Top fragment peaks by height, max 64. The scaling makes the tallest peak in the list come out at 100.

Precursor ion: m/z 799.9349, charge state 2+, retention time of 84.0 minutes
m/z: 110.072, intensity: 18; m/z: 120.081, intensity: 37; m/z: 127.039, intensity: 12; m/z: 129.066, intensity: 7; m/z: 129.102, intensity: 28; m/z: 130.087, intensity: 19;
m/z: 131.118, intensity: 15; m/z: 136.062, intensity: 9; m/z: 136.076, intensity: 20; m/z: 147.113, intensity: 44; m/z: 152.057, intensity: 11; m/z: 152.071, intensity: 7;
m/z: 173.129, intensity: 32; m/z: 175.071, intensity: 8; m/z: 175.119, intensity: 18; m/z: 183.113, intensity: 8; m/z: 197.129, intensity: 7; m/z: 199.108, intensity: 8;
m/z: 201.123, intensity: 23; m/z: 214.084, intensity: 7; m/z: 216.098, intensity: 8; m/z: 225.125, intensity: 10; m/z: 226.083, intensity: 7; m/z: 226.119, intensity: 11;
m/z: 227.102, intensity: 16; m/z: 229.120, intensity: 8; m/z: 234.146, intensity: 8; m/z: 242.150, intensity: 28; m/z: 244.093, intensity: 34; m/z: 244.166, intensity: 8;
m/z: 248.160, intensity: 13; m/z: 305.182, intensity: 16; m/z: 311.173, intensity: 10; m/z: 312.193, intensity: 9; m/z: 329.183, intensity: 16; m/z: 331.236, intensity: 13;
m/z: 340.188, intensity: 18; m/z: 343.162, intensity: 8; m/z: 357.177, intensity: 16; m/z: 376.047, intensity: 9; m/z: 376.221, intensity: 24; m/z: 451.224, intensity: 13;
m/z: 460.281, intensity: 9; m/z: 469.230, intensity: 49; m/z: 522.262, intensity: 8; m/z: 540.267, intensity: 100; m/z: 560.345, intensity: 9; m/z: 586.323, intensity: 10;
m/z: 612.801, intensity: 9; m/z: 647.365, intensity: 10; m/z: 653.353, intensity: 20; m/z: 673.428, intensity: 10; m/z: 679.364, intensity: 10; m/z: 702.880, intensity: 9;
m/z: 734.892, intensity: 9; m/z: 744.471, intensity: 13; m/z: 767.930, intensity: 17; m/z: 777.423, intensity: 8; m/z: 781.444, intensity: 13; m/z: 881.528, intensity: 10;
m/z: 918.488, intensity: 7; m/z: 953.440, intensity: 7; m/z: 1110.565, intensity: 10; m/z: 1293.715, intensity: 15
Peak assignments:
- 147.113: y1 +K
- 248.160: y2 +T
- 305.182: y3 +G
- 376.221: y4 +A
- 560.345: y6 +AI
- 673.428: y7 +L
- 744.471: y8 +A
- 881.528: y9 +H
- 679.364: y13 2+
- 242.150: b2 +IQ
- 329.183: b3 +S
- 1110.565: b10
- 129.102: y1-H2O
- 130.087: y1-NH3
- 1293.715: y13-CH4SO
- 647.365: y13-CH4SO 2+
- 225.125: b2-NH3
- 311.173: b3-H2O
- 110.072: immonium H
Proposed sequence: IQSLM[Oxidation]EHALAIAGTK
Conf.: firm, 99%
Modified residues: oxidation on M5 | Calculated mass: 1597.8498 Da | Precursor mass error: +3.4 ppm | Cleavages seen: 11 of 14 | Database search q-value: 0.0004 | Neutral mass: 1597.855 Da

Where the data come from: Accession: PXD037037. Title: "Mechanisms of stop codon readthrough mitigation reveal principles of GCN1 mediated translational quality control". The study's record names Caenorhabditis elegans and Homo sapiens. Digested with trypsin. Instrument = Q Exactive HF; fragmentation = HCD.